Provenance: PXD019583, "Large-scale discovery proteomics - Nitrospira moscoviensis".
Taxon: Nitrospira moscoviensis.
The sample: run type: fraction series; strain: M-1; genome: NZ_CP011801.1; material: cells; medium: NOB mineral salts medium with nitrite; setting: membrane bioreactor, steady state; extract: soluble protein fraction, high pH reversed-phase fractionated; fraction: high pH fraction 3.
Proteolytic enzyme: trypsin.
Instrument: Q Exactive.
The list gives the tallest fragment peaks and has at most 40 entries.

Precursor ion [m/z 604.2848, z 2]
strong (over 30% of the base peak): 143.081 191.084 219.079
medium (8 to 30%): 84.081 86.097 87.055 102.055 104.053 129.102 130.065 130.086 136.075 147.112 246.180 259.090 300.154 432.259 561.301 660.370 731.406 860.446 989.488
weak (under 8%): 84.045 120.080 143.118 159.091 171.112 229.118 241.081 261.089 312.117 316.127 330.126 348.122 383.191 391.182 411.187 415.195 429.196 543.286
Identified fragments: imm. E-18 84.045, imm. K-17 84.081, imm. E 102.055, imm. M 104.053, y1-18 129.102, y1-17 130.086, int AV-28 143.118, y1 147.112, imm. W 159.091, int AV 171.112, a2 191.084, b2 219.079, int VE 229.118, int EE-18 241.081, y2 246.180, int EE 259.090, int ME 261.089, int EAV 300.154, int EEA-18 312.117, int EW 316.127, int EEA 330.126, b3 348.122, int VEW 415.195, int EEAV 429.196, y3 432.259, y4-18 543.286, y4 561.301, y5 660.370, y6 731.406, y7 860.446, y8 989.488
Best candidate: SMEEAVEWVK (high)
Error: -3.3 ppm
Cleavages seen: 8 of 9
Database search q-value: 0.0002
Source protein: YCII-related domain-containing protein (NITMOv2_0432, A0A0K2G7D6)
Neutral mass: 1206.555 Da
Residues the ladder does not order: S1-M2